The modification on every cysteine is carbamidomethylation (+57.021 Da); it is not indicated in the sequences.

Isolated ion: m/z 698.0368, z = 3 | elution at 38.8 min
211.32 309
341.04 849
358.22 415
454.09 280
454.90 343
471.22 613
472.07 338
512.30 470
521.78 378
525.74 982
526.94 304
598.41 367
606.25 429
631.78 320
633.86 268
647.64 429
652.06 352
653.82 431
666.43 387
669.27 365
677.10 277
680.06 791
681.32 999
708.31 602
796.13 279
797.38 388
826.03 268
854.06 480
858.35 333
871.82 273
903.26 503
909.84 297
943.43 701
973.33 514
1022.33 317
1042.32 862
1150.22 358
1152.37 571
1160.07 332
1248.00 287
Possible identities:
1) AM[Oxidation]LM[Oxidation]HLTLVPYIATAGETK (strong)
Explained intensity: 33% | Observed mass: 2091.089 Da | Residues whose order the peaks leave open: A1-T7, P10-Y11, T14-G16, E17-T18
Peak assignments:
- y(6), 606.25
- y(7), 677.10
- y(10)++, 525.74
- y(12)++, 631.78
- b(8), 943.43
- b(9), 1042.32
- b(9)++, 521.78
- b(11)++, 652.06
- b(12)++, 708.31
- b(16)++, 858.35
- b(18)++, 973.33
- y(16)-H2O++, 871.82

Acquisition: Proteins were cut into peptides with trypsin. Mass spectrometer LTQ Orbitrap, fragmentation CID. Fragment masses are of low resolution, good to about 0.5 m/z.